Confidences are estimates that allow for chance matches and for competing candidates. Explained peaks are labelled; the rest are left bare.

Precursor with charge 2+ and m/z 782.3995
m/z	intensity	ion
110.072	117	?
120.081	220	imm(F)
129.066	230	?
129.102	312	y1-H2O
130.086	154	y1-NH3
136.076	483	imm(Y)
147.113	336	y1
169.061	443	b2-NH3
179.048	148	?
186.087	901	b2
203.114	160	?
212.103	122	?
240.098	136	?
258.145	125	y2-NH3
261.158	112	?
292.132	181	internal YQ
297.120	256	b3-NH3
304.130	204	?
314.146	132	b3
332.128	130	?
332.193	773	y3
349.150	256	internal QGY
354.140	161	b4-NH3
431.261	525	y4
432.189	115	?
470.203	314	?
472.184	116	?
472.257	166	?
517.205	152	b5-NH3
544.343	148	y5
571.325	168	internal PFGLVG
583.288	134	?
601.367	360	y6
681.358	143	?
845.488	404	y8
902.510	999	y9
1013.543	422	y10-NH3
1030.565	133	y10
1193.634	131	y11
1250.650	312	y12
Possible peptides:
1. GQQGYQGPFGLVGQK (confidence 99%)
Modifications: none | Chemical formula: C70H106N20O21 | Cleavages seen: 11 of 14 | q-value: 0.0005 | Measured neutral mass: 1562.784 Da

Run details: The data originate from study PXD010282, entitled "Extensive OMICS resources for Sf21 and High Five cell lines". Species listed for the study: Spodoptera frugiperda and Trichoplusia ni. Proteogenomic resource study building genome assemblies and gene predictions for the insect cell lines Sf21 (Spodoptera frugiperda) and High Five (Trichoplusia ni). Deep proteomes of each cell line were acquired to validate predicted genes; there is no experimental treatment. Sample conditions: strain: Sf21; material: cells; extract: tryptic peptides, high pH reversed-phase prefractionated; method: MaxQuant Andromeda peak list, HCD FTMS. Enzyme: trypsin. Processing: isotope clusters collapsed and converted to charge 1; other peaks left as measured.